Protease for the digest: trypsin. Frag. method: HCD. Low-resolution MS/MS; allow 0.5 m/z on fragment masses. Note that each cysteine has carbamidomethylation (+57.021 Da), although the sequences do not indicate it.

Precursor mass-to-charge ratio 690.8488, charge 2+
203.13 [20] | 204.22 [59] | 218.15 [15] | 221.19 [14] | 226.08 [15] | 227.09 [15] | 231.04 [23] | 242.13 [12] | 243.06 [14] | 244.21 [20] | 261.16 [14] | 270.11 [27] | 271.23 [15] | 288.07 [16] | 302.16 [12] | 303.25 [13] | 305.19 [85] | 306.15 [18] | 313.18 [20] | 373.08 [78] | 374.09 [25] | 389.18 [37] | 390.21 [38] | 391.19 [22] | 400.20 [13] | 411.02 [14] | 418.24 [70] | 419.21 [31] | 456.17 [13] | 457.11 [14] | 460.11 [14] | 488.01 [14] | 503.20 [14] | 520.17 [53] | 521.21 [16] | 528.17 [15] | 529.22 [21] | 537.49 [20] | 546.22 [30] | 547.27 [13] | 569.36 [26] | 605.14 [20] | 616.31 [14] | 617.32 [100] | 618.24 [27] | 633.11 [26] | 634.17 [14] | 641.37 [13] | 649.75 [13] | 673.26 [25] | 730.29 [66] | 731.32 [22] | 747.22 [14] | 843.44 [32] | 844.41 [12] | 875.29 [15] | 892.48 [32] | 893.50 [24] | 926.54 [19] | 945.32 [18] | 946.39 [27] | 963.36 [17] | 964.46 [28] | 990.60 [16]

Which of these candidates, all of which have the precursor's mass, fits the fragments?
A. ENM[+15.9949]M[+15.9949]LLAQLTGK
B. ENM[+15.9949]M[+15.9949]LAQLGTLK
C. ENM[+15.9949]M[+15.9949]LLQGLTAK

Option A: ENM[+15.9949]M[+15.9949]LLAQLTGK.

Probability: 99%
Assigned peaks:
204.22  y2
305.19  y3
418.24  y4
546.22  y5
617.32  y6
730.29  y7
843.44  y8
990.60  y9
569.36  y10²⁺
244.21  b2
963.36  b8
400.20  y4-H2O
529.22  y5-NH3
226.08  b2-H2O
373.08  b3-H2O
520.17  b4-H2O
633.11  b5-H2O
747.22  b6-NH3
945.32  b8-H2O
946.39  b8-NH3
547.27  y5+i
618.24  y6+i
731.32  y7+i
844.41  y8+i